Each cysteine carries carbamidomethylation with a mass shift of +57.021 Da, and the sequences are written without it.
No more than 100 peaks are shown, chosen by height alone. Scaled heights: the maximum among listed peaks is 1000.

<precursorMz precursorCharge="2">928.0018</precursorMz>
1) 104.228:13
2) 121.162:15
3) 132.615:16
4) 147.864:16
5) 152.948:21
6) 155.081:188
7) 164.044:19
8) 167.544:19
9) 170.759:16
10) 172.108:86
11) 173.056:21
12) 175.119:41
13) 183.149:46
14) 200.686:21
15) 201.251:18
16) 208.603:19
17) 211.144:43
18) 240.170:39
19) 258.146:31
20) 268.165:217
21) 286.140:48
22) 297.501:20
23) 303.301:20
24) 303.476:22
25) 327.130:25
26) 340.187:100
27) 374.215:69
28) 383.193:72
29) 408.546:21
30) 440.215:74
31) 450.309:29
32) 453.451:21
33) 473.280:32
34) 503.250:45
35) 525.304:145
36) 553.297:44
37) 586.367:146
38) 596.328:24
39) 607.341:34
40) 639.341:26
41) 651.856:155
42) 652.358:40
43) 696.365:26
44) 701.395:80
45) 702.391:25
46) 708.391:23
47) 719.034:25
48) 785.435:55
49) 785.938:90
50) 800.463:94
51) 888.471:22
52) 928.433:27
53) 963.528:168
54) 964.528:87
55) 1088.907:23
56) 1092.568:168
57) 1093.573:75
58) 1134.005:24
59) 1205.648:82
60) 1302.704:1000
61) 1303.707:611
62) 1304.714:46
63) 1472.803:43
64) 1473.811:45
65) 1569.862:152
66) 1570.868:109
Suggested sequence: DGIPGLPLEYVDIVAQR
Posterior probability: 99%
Mods: none
Elemental formula: C84H135N21O26
Monoisotopic mass: 1853.9887 Da
Precursor error: +0.2 ppm
Explained intensity: 87%
Bonds covered: 14 of 16
Taxon: Prevotella intermedia
Observed mass: 1853.989 Da
Residues the ladder does not order: D1-G2, A15-Q16
Assignments: 1302.704 [y11]; 1303.707 [y11 isotope]; 268.165 [int. GIP]; 155.081 [int. PG]; 1092.568 [y9]; 963.528 [y8]; 651.856 [y11^2+]; 1569.862 [y14]; 586.367 [y5]; 525.304 [a6]; 1570.868 [y14 isotope]; 340.187 [int. PLE]; 800.463 [y7]; 785.938 [y14^2+ isotope]; 964.528 [y8 isotope]; 1205.648 [y10]; 701.395 [y6]; 1093.573 [y9 isotope]; 440.215 [b5]; 383.193 [b4]; 374.215 [y3]; 785.435 [y14^2+]; 286.140 [b3]; 1304.714 [y11 2nd isotope]; 183.149 [int. IP-28]; 503.250 [int. PLEY]; 1473.811 [y13 isotope]; 553.297 [b6]; 1472.803 [y13]; 211.144 [int. IP]; 175.119 [y1]; 652.358 [y11^2+ isotope]; 607.341 [int. PGLPLE]; 473.280 [y4]; 258.146 [a3]; 708.391 [y12^2+]; 173.056 [b2]

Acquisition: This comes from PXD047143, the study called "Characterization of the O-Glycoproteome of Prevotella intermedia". The material is from Prevotella intermedia ATCC 25611 = DSM 20706. Sample details: strain: ATCC 25611. The digesting enzyme was trypsin. The data come from Orbitrap Fusion Lumos.